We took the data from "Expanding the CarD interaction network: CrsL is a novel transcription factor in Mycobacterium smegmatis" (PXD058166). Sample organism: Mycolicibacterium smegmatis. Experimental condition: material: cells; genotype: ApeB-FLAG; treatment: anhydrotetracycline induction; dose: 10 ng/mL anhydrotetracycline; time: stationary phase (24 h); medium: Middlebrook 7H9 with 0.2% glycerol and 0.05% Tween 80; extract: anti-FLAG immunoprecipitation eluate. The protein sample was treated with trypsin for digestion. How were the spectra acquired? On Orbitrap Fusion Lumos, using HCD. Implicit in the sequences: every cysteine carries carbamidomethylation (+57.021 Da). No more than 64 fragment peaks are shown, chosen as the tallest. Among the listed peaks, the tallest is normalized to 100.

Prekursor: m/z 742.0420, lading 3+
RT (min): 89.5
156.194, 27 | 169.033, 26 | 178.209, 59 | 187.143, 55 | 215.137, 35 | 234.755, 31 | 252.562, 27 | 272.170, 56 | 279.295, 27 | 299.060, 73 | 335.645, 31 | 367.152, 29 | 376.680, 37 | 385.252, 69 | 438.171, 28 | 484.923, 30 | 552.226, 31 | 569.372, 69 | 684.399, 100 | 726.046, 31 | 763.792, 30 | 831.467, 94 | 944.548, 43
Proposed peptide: TLYSFEPDPETLFDALLPR [probable]
Calculated monoisotopic mass: 2223.1100 Da; Error: -2.6 ppm; Matched intensity: 50%; Cleavages seen: 7 of 18; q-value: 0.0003; Source protein: ATP synthase gamma chain (atpG, A0R201); Location: 220-238; Protein's organism: Mycolicibacterium smegmatis; Precursor neutral mass: 2223.104 Da; Residues whose order the peaks leave open: T1-L2, Y3-T11, A15-L16, P18-R19
Peaks accounted for: a2 187.143 | b2 215.137 | y2 272.170 | y3 385.252 | y5 569.372 | y6 684.399 | y7 831.467 | y8 944.548